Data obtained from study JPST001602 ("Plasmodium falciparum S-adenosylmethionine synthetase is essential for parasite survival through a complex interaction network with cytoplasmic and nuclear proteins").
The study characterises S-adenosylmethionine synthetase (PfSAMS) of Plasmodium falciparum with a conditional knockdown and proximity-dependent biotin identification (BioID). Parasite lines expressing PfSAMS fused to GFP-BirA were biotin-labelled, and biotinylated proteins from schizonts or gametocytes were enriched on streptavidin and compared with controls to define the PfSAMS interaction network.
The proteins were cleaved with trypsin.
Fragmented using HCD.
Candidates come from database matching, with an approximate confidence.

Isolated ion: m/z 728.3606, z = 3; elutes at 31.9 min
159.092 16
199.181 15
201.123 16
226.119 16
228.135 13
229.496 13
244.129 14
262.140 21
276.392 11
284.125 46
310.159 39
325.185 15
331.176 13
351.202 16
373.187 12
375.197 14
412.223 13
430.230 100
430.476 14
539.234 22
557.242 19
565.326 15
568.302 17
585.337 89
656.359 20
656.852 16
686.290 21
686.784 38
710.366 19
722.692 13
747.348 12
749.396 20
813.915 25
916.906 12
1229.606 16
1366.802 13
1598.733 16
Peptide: SDK(+226.08)EWNRDDLLPLNNK
Assignment confidence: 0.40
Precursor neutral mass: 2182.060 Da
Peak identities:
159.092 16 immonium W
199.181 15 unassigned
201.123 16 unassigned
226.119 16 unassigned
228.135 13 LN internal
229.496 13 unassigned
244.129 14 y2-NH3
262.140 21 unassigned
276.392 11 unassigned
284.125 46 unassigned
310.159 39 unassigned
325.185 15 unassigned
331.176 13 unassigned
351.202 16 unassigned
373.187 12 unassigned
375.197 14 y3
412.223 13 unassigned
430.230 100 unassigned
430.476 14 unassigned
539.234 22 b3-H2O
557.242 19 b3
565.326 15 unassigned
568.302 17 y5-NH3
585.337 89 y5
656.359 20 y11++
656.852 16 unassigned
686.290 21 b4
686.784 38 b9++
710.366 19 unassigned
722.692 13 prec-NH3+++
747.348 12 unassigned
749.396 20 y12++
813.915 25 y13++
916.906 12 unassigned
1229.606 16 unassigned
1366.802 13 unassigned
1598.733 16 b11